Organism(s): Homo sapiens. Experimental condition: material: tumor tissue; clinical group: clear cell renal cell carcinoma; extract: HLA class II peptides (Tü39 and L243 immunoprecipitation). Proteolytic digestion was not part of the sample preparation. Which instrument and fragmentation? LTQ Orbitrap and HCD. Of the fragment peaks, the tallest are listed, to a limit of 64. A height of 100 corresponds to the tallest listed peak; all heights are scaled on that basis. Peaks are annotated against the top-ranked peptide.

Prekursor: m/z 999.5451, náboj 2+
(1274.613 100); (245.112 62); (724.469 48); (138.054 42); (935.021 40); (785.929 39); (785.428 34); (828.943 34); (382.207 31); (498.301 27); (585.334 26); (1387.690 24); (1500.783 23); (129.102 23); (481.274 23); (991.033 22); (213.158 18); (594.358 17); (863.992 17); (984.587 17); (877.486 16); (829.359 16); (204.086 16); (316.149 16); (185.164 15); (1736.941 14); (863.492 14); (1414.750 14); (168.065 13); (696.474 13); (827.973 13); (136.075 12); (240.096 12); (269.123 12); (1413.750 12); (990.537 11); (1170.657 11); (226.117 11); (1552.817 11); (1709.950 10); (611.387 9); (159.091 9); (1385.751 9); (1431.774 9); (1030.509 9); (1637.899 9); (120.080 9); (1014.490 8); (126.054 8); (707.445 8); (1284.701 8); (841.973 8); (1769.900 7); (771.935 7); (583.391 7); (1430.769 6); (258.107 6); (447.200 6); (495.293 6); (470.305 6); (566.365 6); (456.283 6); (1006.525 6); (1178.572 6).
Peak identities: {"245.11": "y(2) +PE", "316.15": "y(3) +A", "585.33": "y(5) +RI", "1014.49": "y(8) +WNE", "1274.61": "y(10) +PY", "1387.69": "y(11) +L", "1500.78": "y(12) +L", "828.94": "y(13)²⁺ +R", "213.16": "b(2) +VL", "498.30": "b(4) +ER", "611.39": "b(5) +L", "724.47": "b(6) +L", "984.59": "b(8) +PY", "1170.66": "b(9) +W", "1284.70": "b(10) +N", "1413.75": "b(11) +E", "785.43": "b(12)²⁺ +R", "841.97": "b(13)²⁺ +I", "877.49": "b(14)²⁺ +A", "481.27": "b(4)-NH3", "594.36": "b(5)-NH3", "707.45": "b(6)-NH3", "1552.82": "b(12)-NH3", "1736.94": "b(14)-NH3", "185.16": "a(2)", "470.31": "a(4)", "583.39": "a(5)", "696.47": "a(6)", "1385.75": "a(11)", "990.54": "precursor-H2O²⁺", "991.03": "precursor-NH3²⁺", "447.20": "int PYW", "136.08": "Y immonium", "159.09": "W immonium", "785.93": "b(12)²⁺+i", "1414.75": "b(11)+i"}
Shortlist:
#1 VLERLLPYWNERIAPE [very strong, 99%]
Modifications: none; Calculated mass: 1997.0734 Da; Bonds covered: 12 of 15; Measured neutral mass: 1997.076 Da